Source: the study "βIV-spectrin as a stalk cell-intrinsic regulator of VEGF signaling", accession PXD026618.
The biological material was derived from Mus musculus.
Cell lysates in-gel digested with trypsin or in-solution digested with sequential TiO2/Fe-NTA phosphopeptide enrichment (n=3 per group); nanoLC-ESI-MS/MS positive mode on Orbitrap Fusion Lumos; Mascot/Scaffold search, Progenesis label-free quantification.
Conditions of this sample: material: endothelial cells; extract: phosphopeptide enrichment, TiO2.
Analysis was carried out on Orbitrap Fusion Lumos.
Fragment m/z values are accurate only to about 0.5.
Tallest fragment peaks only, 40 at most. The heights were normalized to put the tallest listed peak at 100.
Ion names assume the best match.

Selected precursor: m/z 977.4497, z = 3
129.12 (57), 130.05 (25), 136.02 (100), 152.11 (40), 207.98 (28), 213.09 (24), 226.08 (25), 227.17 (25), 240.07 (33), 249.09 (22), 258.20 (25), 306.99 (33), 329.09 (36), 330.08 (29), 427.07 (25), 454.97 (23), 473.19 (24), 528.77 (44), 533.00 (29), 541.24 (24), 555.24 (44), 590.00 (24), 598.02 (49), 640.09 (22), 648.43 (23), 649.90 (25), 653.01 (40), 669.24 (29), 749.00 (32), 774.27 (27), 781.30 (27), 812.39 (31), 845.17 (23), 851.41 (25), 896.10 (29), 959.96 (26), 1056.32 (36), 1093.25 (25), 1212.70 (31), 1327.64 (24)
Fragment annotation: -
Peptide call: unknown